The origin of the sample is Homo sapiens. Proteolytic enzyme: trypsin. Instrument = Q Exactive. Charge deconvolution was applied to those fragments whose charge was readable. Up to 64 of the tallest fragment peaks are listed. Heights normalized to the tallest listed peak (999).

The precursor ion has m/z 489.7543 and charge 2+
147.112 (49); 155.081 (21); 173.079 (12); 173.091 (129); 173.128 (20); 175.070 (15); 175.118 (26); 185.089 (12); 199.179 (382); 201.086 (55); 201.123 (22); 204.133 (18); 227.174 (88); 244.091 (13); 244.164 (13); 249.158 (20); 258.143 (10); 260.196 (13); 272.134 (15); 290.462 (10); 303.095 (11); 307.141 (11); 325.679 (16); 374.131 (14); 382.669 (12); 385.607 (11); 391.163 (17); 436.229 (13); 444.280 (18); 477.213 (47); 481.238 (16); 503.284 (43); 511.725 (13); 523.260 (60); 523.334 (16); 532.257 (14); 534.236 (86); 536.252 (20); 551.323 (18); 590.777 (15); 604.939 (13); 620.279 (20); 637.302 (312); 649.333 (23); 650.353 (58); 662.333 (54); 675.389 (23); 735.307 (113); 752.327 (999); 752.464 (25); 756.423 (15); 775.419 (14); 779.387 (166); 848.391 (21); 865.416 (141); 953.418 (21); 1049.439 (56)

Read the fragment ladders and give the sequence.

Precursor m/z 489.7543, charge 2+, neutral mass 977.494 Da.

y ions in order from the C-terminus, measured from water plus a proton (19.018):
y1 175.118: +156.100 = R
y3 436.229: +261.111 = a gap that fits F + N (order open)
y4 523.260: +87.031 = S
y5 637.302: +114.042 = N
y6 752.327: +115.025 = D
y7 865.416: +113.089 = L/I
Taking the last y ion from MH+ leaves 113.09 = L/I

From these steps alone: LLDNS(261.111 Da)R. I and L are not distinguished.

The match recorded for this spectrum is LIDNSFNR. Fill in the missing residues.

FN accounts for the 261.111 gap (calc. 261.111).
Whole peptide: calculated 977.493 Da, measured 977.494.

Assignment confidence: very high, 99%
Fragment assignments: 175.118 y(1)+ | 199.179 a(2)+ | 227.174 b(2)+ | 272.134 y(2)-NH3+ | 436.229 y(3)+ | 481.238 p-NH3++ | 523.260 y(4)+ | 620.279 y(5)-NH3+ | 637.302 y(5)+ | 735.307 y(6)-NH3+ | 752.327 y(6)+ | 848.391 y(7)-NH3+ | 865.416 y(7)+